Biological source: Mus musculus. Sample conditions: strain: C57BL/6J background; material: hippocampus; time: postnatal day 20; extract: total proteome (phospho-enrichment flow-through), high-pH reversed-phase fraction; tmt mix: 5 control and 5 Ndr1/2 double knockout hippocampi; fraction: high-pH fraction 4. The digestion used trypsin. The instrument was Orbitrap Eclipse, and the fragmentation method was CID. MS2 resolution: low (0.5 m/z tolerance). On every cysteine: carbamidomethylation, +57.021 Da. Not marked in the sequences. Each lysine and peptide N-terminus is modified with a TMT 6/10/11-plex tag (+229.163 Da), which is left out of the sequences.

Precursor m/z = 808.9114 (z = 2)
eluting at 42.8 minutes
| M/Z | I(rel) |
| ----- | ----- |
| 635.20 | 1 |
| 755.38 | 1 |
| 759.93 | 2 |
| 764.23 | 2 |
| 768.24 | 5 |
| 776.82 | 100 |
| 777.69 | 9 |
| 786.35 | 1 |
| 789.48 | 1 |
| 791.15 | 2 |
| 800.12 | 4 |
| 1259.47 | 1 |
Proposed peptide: QNYEM(ox)AQMK
Conf.: toss-up, 60%
Could also be: QNYEMAQM(ox)K, long shot, 30%
The site of the modification is ambiguous.
Taxon: Mus musculus | Measured neutral mass: 1615.808 Da
Fragment matches (top candidate):
- b4, 764.23